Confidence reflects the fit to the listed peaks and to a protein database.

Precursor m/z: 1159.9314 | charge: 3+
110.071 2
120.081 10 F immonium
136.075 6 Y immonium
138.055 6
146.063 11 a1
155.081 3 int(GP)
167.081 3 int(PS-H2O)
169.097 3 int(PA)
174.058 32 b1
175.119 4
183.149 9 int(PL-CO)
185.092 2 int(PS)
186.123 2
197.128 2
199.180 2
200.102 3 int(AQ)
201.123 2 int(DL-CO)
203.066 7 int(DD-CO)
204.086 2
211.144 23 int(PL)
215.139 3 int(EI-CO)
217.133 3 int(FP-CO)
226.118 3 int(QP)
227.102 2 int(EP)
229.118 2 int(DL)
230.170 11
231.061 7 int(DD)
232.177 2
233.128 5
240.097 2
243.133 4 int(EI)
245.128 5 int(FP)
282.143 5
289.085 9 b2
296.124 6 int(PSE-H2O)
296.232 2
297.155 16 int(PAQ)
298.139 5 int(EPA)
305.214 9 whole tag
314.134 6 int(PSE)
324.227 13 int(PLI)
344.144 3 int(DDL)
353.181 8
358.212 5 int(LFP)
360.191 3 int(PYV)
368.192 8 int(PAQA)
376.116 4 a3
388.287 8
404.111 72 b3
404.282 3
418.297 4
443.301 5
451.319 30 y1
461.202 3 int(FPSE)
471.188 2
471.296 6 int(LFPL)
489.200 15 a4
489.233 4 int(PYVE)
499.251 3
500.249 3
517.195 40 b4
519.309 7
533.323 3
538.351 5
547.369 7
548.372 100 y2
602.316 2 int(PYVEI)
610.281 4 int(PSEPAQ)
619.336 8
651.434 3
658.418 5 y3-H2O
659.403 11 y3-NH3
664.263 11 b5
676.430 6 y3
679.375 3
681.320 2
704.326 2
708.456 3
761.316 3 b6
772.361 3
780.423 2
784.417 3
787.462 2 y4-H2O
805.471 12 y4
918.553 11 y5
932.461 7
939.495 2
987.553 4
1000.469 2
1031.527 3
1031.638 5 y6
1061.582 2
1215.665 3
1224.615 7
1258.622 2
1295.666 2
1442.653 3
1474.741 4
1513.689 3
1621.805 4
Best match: (ac)-MDDLFPLIFPSEPAQASGPYVEIIEQPK(tmtpro) 90%
Modified residues: acetylation on the N-terminus and a TMTpro tag on K28
Elemental formula: C155[13C]7H246N32[15N]2O48S
Calculated mass: 3476.7750 Da
Source protein: Transcription factor p65 (Rela, Q04207)
Location: 1-28
Organism: Mus musculus
Residues whose order the peaks leave open: L7-E22

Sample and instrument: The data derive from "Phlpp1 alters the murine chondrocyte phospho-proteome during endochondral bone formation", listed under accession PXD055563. organism=Mus musculus. Sample details: material: chondrocytes; extract: total protein (unenriched); fraction: 02. Proteins were cut into peptides with trypsin. Source instrument: Orbitrap Fusion Lumos.